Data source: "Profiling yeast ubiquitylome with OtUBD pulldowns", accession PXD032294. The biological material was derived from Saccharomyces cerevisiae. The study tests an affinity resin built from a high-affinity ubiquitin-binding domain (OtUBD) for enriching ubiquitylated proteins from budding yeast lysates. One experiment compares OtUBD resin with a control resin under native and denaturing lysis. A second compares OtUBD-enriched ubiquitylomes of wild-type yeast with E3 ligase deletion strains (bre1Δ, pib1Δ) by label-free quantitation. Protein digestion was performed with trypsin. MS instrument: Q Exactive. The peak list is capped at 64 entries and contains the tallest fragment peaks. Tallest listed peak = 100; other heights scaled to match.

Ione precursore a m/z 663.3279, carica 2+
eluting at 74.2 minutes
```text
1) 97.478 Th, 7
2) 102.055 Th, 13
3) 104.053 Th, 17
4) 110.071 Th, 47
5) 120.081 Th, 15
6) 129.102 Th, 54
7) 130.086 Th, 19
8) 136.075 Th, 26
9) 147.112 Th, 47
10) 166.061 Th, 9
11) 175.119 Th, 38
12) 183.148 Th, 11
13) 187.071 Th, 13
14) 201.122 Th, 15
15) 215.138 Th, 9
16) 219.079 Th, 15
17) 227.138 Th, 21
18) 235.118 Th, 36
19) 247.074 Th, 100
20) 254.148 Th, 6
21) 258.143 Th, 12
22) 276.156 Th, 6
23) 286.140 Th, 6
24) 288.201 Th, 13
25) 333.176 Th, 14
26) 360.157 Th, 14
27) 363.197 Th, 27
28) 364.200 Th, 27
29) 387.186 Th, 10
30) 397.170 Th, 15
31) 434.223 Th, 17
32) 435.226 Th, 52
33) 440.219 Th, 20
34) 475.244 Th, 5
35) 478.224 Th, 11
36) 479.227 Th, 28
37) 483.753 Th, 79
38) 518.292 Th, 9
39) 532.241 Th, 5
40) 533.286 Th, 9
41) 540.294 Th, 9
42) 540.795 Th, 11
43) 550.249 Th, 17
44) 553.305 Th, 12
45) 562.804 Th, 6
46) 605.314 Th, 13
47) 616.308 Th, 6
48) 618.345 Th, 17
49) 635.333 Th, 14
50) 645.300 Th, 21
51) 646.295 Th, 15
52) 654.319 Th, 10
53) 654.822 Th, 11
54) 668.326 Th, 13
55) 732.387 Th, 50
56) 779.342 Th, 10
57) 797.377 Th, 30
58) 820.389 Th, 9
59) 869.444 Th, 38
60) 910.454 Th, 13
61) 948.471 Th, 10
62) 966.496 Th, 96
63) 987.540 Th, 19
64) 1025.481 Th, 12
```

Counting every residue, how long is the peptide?
Peptide length = 12 residues.

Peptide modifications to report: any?
The answer is no.

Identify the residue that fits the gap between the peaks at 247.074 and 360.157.
Measured gap 113.083 versus residue mass 113.084: a match to leucine or isoleucine (L/I).

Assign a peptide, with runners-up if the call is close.
MDLPHNALTGEK 99%

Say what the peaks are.
102.055 = imm. E, 104.053 = imm. M, 110.071 = imm. H, 129.102 = y1-H2O, 130.086 = y1-NH3, 147.112 = y1, 187.071 = internal GE, 215.138 = internal LT, 219.079 = a2, 235.118 = internal PH, 247.074 = b2, 258.143 = y2-H2O, 276.156 = y2, 333.176 = y3, 360.157 = b3, 434.223 = y4, 435.226 = y8++, 483.753 = y9++, 540.294 = y10++, 540.795 = y10++ iso1, 618.345 = y6, 654.319 = precursor-H2O++, 654.822 = precursor-H2O++ iso1, 732.387 = y7, 779.342 = b7, 869.444 = y8, 966.496 = y9

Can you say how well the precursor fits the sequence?
Computed m/z 663.3295, giving -2.5 ppm error.